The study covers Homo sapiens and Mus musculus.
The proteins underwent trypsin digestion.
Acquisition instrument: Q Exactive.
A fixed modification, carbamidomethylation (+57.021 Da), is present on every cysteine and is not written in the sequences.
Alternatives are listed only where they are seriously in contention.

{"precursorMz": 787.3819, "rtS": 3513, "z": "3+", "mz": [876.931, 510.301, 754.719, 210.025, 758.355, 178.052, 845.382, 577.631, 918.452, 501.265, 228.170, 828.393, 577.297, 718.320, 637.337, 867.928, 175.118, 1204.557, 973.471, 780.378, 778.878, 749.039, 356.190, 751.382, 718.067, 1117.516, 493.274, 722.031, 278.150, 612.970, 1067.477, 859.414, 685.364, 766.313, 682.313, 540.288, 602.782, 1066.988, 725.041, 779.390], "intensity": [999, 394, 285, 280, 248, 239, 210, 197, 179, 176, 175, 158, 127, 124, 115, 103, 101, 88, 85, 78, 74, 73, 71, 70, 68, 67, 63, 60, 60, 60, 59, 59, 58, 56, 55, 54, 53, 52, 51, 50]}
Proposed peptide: VKAQT[+79.9663]PPGPSLSGSKSPCPQEK (0.98)
Mods: phosphorylation on T5; Formula: C97H163N28O36PS; Calculated mass: 2359.1243 Da; Precursor mass error: -0.2 ppm; Share of listed intensity explained: 61%; Bond coverage: 10 of 21; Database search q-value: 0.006; Source protein: Serine/arginine repetitive matrix protein 2 (SRRM2, Q9UQ35); Residues: 999-1020; Protein's organism: Homo sapiens; Observed mass: 2359.124 Da
What each peak is: y4+ 501.265; y6+ 758.355; y7+ 845.382; y8+ 973.471; y10+ 1117.516; y11+ 1204.557; y11++ 602.782; y14++ 751.382; y16++ 828.393; y17++ 876.931; y20++ 1066.988; b2+ 228.170; b8+ 859.414; y17-H2O++ 867.928; y18-H3PO4++ 918.452; b5-H3PO4+ 510.301; prec-H3PO4+++ 754.719